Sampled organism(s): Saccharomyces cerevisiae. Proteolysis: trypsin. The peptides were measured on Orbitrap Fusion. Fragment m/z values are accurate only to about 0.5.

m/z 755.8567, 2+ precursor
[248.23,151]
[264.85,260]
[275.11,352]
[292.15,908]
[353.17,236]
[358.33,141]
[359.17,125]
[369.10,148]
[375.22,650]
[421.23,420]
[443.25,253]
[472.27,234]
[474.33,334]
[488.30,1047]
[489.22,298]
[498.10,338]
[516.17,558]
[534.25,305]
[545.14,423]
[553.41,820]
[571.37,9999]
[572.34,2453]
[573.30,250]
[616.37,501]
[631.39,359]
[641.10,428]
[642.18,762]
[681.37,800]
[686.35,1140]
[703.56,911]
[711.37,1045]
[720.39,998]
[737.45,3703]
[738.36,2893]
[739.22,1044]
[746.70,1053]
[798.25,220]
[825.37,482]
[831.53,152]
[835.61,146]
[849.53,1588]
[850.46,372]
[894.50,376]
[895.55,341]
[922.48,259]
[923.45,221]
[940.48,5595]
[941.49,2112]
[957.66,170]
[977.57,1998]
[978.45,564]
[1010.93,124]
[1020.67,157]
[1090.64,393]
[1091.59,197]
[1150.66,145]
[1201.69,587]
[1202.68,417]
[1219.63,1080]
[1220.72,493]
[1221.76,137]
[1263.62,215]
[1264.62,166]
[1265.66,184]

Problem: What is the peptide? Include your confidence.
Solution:
1. YQT[Formyl]IQYDPPETK, 90%

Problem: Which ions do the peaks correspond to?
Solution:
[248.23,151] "y2"
[264.85,260] "?"
[275.11,352] "b2-17"
[292.15,908] "b2"
[353.17,236] "?"
[358.33,141] "?"
[359.17,125] "?"
[369.10,148] "?"
[375.22,650] "?"
[421.23,420] "b3"
[443.25,253] "?"
[472.27,234] "?"
[474.33,334] "y4"
[488.30,1047] "?"
[489.22,298] "?"
[498.10,338] "?"
[516.17,558] "b4-18"
[534.25,305] "b4"
[545.14,423] "?"
[553.41,820] "y5-18"
[571.37,9999] "y5"
[572.34,2453] "y5 iso1"
[573.30,250] "?"
[616.37,501] "?"
[631.39,359] "?"
[641.10,428] "?"
[642.18,762] "?"
[681.37,800] "?"
[686.35,1140] "y6"
[703.56,911] "?"
[711.37,1045] "?"
[720.39,998] "?"
[737.45,3703] "?"
[738.36,2893] "?"
[739.22,1044] "?"
[746.70,1053] "parent-18^2+"
[798.25,220] "?"
[825.37,482] "b6"
[831.53,152] "?"
[835.61,146] "?"
[849.53,1588] "y7"
[850.46,372] "y7 iso1"
[894.50,376] "?"
[895.55,341] "?"
[922.48,259] "b7-18"
[923.45,221] "?"
[940.48,5595] "b7"
[941.49,2112] "b7 iso1"
[957.66,170] "?"
[977.57,1998] "y8"
[978.45,564] "y8 iso1"
[1010.93,124] "?"
[1020.67,157] "?"
[1090.64,393] "y9"
[1091.59,197] "y9 iso1"
[1150.66,145] "?"
[1201.69,587] "y10-18"
[1202.68,417] "?"
[1219.63,1080] "y10"
[1220.72,493] "y10 iso1"
[1221.76,137] "?"
[1263.62,215] "b10"
[1264.62,166] "b10 iso1"
[1265.66,184] "?"

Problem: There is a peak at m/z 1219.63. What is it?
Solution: Peak at m/z 1219.63, assigned y10: the last 10 residues (TIQYDPPETK), charge 1+.

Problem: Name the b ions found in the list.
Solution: b2, b3, b4, b6, b7 and b10.